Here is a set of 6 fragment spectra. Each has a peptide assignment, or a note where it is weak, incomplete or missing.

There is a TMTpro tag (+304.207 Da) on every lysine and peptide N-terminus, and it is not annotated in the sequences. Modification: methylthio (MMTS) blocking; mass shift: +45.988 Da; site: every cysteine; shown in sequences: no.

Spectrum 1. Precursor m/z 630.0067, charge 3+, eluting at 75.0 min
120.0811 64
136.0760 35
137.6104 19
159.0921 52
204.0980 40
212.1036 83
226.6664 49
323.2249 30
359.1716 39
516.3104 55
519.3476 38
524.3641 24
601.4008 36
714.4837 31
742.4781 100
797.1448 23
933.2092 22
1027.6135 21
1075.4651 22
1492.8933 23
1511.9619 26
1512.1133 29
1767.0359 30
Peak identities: y2 +AN (204.0980), b3 +PGG (516.3104), b5 +LL (742.4781), b8 +LGD (1027.6135), a5 (714.4837), int. PNF (359.1716), imm F (120.0811)
Rank 1: PGGLLLGDVAPNFEAN
Estimated confidence: probable, 85%
Other contenders: none of these - outside chance, 15%
From protein: Peroxiredoxin-6 (PRDX6, P30041)
Protein positions: 2-17
Organism: Homo sapiens

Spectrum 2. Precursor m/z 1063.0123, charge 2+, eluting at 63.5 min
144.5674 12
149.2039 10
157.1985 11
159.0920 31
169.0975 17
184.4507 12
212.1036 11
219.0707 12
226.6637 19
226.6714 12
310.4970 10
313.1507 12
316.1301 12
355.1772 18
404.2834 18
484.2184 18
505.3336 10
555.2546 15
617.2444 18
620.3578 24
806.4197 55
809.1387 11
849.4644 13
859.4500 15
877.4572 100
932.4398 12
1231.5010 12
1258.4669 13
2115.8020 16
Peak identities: b1 +V (404.2834), b2 +T (505.3336), b3 +D (620.3578), b5 +AD (806.4197), b6 +A (877.4572), b6-H2O (859.4500), a6 (849.4644), int. AP (169.0975), int. PN (212.1036), int. PNT (313.1507), int. WE (316.1301), int. PAW (355.1772), int. PAWE (484.2184), int. PAWEA (555.2546), imm W (159.0920)
Rank 1: VTDADAPNTPAWEAVYT
Estimated confidence: favoured, 70%
Other contenders: none of these - outside chance, 30%

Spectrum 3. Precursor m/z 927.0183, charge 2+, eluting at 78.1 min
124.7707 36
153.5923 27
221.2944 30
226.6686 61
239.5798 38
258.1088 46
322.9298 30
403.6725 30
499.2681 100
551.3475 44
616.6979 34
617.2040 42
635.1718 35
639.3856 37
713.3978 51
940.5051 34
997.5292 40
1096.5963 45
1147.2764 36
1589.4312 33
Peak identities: b2 +VF (551.3475), b6 (940.5051), b7 +G (997.5292), b8 +V (1096.5963)
Rank 1: VFSSSQGVEQVVLGL
Estimated confidence: favoured, 80%
Other contenders: none of these - outside chance, 20%

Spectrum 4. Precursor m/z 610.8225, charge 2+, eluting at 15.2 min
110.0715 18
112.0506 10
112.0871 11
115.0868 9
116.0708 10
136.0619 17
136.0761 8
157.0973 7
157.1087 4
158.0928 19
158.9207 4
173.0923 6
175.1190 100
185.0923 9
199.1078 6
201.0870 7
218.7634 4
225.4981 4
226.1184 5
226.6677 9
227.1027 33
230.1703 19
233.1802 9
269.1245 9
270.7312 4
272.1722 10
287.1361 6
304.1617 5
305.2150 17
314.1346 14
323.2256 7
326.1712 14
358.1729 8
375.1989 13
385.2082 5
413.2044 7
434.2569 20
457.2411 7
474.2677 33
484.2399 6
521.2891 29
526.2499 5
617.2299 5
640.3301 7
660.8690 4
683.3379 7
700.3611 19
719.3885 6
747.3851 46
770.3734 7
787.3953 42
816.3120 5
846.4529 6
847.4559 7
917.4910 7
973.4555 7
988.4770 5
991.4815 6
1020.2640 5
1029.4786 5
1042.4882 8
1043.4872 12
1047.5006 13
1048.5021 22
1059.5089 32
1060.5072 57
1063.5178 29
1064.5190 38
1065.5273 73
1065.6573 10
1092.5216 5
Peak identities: y1 +R (175.1190), y2 +E (304.1617), y3 +A (375.1989), y4 +V (474.2677), y6 +PE (700.3611), y7 +S (787.3953), b1 +E (434.2569), b2 +S (521.2891), b4 +PE (747.3851), b5 +V (846.4529), b6 +A (917.4910), y1-H2O (157.1087), y1-NH3 (158.0928), y2-NH3 (287.1361), y3-NH3 (358.1729), y4-NH3 (457.2411), y6-NH3 (683.3379), y7-NH3 (770.3734), a4 (719.3885), int. SPE (314.1346), int. PEV (326.1712), int. SPEV (413.2044), int. PEVAE (526.2499), imm R-NH3 (112.0871), cleaved tag (305.2150), b5 iso1 (847.4559)
Rank 1: ESPEVAER
Estimated confidence: secure, 99%
Other contenders: none
From protein: Heterogeneous nuclear ribonucleoprotein M (HNRNPM, P52272)
Protein positions: 700-707
Organism: Homo sapiens

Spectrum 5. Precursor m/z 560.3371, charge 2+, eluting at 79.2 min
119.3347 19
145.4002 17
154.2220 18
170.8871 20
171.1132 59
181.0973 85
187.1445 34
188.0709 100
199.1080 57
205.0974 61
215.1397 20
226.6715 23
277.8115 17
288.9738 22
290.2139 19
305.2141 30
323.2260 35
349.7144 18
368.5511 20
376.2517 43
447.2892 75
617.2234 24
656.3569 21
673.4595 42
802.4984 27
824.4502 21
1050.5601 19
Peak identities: y1 +W (205.0974), b1 +A (376.2517), b2 +A (447.2892), b4 +LL (673.4595), b5 +E (802.4984), cleaved tag (305.2141)
Rank 1: AALLELW
Estimated confidence: secure, 98%
Other contenders: none
From protein: Spectrin alpha chain, non-erythrocytic 1 (SPTAN1, Q13813)
Protein positions: 450-456
Organism: Homo sapiens

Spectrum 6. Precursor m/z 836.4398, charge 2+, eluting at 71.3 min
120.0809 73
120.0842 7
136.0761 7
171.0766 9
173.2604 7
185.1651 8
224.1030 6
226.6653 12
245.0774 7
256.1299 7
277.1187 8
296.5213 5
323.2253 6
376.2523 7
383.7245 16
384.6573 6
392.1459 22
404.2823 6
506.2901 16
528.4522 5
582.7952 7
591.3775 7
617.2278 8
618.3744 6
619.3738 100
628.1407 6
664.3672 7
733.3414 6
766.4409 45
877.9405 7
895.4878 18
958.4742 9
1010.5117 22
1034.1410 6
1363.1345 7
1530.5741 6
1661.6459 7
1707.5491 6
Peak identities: b2 +SN (506.2901), b3 +L (619.3738), b4 +F (766.4409), b5 +E (895.4878), b6 +D (1010.5117), a3 (591.3775), int. ED (245.0774), int. FE (277.1187), int. FED (392.1459), imm F (120.0809)
Rank 1: SNLFEDATSALVT
Estimated confidence: uncertain, 60%
Other contenders: none of these - uncertain, 40%

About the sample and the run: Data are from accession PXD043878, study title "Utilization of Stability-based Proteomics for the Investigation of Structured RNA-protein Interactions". organism=Homo sapiens. Sample details: strain: LNCaP; material: nuclear lysate. Proteins were digested with trypsin. Instrument and fragmentation method: Orbitrap Exploris 480, HCD.